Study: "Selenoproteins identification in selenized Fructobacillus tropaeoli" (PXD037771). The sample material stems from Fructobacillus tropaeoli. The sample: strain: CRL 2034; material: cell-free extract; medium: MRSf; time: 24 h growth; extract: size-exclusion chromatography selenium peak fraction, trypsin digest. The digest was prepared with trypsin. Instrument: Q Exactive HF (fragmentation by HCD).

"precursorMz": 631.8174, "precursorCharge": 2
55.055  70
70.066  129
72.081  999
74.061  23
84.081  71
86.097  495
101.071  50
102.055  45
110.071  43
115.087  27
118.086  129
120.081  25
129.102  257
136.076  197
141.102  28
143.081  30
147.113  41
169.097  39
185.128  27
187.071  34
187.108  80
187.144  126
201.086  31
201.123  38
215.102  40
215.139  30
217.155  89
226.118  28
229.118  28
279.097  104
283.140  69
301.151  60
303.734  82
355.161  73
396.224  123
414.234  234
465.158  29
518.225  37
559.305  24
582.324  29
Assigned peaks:
118.086: y1 +V
217.155: y2 +V
301.151: b3 +GDK
414.234: b4 +I
582.324: b6 +PA
283.140: b3-H2O
396.224: b4-H2O
141.102: int. PA-CO
169.097: int. PA
187.071: int. GE
187.108: int. DV-CO
215.102: int. DV
226.118: int. PAG
279.097: int. YD
355.161: int. PAGE
518.225: int. PAGEY
70.066: Imm-P
72.081: Imm-V
84.081: Imm-K-NH3
86.097: Imm-L/I
102.055: Imm-E
136.076: Imm-Y
Top hit: GDKIPAGEYDVV, 75%